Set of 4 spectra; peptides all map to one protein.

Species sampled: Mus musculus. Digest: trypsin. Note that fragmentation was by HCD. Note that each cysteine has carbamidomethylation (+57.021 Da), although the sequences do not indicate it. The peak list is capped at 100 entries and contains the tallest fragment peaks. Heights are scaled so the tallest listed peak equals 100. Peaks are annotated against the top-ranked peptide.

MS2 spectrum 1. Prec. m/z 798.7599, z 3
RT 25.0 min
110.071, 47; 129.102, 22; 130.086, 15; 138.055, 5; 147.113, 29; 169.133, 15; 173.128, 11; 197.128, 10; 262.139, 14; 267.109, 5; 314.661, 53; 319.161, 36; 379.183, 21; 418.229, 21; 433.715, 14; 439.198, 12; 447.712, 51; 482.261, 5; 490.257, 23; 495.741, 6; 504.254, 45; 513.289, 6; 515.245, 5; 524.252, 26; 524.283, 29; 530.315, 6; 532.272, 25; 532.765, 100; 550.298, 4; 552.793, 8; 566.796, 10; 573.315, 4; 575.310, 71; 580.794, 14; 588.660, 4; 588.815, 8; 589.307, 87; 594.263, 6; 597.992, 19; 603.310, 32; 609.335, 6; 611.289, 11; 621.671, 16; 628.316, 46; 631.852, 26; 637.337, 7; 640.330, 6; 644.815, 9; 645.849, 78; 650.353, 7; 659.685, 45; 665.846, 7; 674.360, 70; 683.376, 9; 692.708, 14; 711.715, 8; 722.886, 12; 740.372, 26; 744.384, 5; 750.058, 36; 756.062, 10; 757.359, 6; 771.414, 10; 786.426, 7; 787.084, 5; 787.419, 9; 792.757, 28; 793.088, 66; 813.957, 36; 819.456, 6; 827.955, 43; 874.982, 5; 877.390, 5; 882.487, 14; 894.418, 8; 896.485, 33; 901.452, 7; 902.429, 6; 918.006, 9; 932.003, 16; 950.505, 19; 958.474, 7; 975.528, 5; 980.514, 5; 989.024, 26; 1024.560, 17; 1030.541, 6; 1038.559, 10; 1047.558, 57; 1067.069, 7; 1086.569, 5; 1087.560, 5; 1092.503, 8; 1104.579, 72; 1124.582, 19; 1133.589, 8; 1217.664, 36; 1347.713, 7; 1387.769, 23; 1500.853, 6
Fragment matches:
147.113 → y1+ +K
262.139 → y2+ +D
319.161 → y3+ +G
418.229 → y4+ +V
532.272 → y5+ +N
603.310 → y6+ +A
740.372 → y7+ +H
950.505 → y9+ +PI
1047.558 → y10+ +P
524.283 → y10++
1104.579 → y11+ +G
552.793 → y11++
1217.664 → y12+ +L
609.335 → y12++
1387.769 → y14+ +GI
1500.853 → y15+ +L
819.456 → y16++ +H
513.289 → b4+
628.316 → b5+ +D
314.661 → b5++
757.359 → b6+ +E
379.183 → b6++
894.418 → b7+ +H
447.712 → b7++
504.254 → b8++ +L
532.765 → b9++ +G
589.307 → b10++ +I
645.849 → b11++ +L
1347.713 → b12+ +G
674.360 → b12++
722.886 → b13++ +P
771.414 → b14++ +P
827.955 → b15++ +I
896.485 → b16++ +H
932.003 → b17++ +A
989.024 → b18++ +N
1038.559 → b19++ +V
1067.069 → b20++ +G
1124.582 → b21++ +D
129.102 → y1-H2O+
130.086 → y1-NH3+
515.245 → y5-NH3+
1086.569 → y11-H2O+
1087.560 → y11-NH3+
874.982 → y17-H2O++
611.289 → b5-NH3+
877.390 → b7-NH3+
439.198 → b7-NH3++
495.741 → b8-NH3++
524.252 → b9-NH3++
580.794 → b10-NH3++
637.337 → b11-NH3++
665.846 → b12-NH3++
980.514 → b18-NH3++
792.757 → p-H2O+++
793.088 → p-NH3+++
267.109 → int. EH
110.071 → Imm-H
Possible identities: {"RRAEDEHLGILGPPIHANVGDK": 0.99}

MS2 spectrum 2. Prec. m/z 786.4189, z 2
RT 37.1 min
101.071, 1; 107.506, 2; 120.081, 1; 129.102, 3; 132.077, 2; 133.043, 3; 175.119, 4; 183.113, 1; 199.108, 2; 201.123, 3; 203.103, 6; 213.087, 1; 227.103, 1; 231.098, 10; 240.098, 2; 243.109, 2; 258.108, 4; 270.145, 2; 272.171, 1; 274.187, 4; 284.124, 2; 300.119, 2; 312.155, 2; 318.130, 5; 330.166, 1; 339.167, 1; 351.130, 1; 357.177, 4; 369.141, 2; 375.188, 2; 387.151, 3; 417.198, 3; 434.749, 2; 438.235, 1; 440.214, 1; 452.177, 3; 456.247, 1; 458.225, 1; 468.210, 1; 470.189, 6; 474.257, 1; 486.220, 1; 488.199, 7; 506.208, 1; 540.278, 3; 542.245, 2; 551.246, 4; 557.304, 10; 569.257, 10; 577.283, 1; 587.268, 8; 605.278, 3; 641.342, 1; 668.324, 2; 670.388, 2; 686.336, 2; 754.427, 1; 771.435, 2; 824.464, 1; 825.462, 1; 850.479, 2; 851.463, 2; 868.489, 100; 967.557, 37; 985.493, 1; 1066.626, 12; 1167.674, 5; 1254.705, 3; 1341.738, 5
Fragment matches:
175.119 → y1+ +R
274.187 → y2+ +V
557.304 → y5+ +PGE
670.388 → y6+ +L
771.435 → y7+ +T
868.489 → y8+ +P
434.749 → y8++
967.557 → y9+ +V
1066.626 → y10+ +V
1167.674 → y11+ +T
1254.705 → y12+ +S
1341.738 → y13+ +S
231.098 → b2+ +TE
318.130 → b3+ +S
506.208 → b5+ +ST
605.278 → b6+ +V
540.278 → y5-NH3+
850.479 → y8-H2O+
851.463 → y8-NH3+
213.087 → b2-H2O+
300.119 → b3-H2O+
387.151 → b4-H2O+
488.199 → b5-H2O+
587.268 → b6-H2O+
686.336 → b7-H2O+
203.103 → a2+
577.283 → a6+
183.113 → int. TV-H2O
199.108 → int. PT
201.123 → int. TV
284.124 → int. PGE
375.188 → int. SSTV
Possible identities: {"TESSTVVPTLPGEVR": 0.99}

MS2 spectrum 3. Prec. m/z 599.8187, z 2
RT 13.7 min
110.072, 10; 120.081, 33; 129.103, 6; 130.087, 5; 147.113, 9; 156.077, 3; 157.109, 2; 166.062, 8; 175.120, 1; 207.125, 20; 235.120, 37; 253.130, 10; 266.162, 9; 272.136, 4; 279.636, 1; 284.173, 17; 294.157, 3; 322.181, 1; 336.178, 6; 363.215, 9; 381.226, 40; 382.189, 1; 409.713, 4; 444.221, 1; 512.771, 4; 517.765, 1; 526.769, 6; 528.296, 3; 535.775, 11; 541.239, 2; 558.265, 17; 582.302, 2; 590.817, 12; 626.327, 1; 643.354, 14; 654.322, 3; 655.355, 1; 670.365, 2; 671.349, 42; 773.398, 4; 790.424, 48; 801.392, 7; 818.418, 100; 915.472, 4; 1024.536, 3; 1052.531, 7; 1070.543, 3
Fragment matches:
147.113 → y1+ +K
284.173 → y2+ +H
381.226 → y3+ +P
528.296 → y4+ +F
272.136 → b2+ +RD
444.221 → b4+ +TA
558.265 → b5+ +N
279.636 → b5++
671.349 → b6+ +L
336.178 → b6++
818.418 → b7+ +F
409.713 → b7++
915.472 → b8+ +P
1052.531 → b9+ +H
526.769 → b9++
129.103 → y1-H2O+
130.087 → y1-NH3+
266.162 → y2-H2O+
363.215 → y3-H2O+
512.771 → y9-H2O++
541.239 → b5-NH3+
654.322 → b6-NH3+
801.392 → b7-NH3+
517.765 → b9-H2O++
643.354 → a6+
790.424 → a7+
1024.536 → a9+
590.817 → p-H2O++
207.125 → int. PH-CO
235.120 → int. PH
382.189 → int. FPH
110.072 → Imm-H
120.081 → Imm-F
Possible identities: {"RDTANLFPHK": 0.99}

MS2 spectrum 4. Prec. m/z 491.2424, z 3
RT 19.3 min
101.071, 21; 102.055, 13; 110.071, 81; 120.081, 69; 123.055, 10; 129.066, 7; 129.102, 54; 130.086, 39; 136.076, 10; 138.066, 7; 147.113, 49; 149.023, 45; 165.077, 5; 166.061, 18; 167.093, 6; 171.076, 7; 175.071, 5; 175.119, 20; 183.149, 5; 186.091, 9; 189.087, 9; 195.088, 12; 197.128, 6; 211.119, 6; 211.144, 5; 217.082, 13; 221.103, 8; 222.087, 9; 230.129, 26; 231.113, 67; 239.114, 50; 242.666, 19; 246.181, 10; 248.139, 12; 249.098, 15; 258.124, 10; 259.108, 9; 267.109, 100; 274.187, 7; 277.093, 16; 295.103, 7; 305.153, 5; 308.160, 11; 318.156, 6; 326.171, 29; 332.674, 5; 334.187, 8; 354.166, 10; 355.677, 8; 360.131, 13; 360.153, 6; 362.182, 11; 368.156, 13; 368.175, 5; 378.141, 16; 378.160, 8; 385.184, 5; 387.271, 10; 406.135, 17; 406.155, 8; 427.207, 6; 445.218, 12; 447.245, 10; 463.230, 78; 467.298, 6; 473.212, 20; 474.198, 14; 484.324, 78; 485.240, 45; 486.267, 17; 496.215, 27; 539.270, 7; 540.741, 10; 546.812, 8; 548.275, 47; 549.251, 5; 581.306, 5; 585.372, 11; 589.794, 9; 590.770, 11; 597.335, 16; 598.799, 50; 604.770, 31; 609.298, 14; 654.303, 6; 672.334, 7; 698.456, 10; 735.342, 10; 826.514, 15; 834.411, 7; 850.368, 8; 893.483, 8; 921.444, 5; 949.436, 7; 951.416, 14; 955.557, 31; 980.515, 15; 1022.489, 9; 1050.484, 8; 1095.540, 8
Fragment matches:
147.113 → y1+ +K
246.181 → y2+ +V
893.483 → y7+
447.245 → y7++
980.515 → y8+ +S
1095.540 → y9+ +D
548.275 → y9++
598.799 → y10++ +T
672.334 → y11++ +F
129.102 → y1-H2O+
130.086 → y1-NH3+
539.270 → y9-H2O++
589.794 → y10-H2O++
258.124 → b2-H2O+
259.108 → b2-NH3+
360.153 → b3-NH3+
474.198 → b4-H2O+
540.741 → b9-H2O++
604.770 → b10-H2O++
654.303 → b11-H2O++
101.071 → a1+
248.139 → a2+
485.240 → p-H2O+++
102.055 → Imm-E
120.081 → Imm-F
Possible identities: {"QFTDSSFREQVK": 0.99}

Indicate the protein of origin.
Ceruloplasmin (Cp, Q61147).

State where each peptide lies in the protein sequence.
RDTANLFPHK (667-676), QFTDSSFREQVK (781-792), RRAEDEHLGILGPPIHANVGDK (793-814), TESSTVVPTLPGEVR (836-850).

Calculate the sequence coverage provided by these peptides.
In residues: 59 of 1061, or 6%.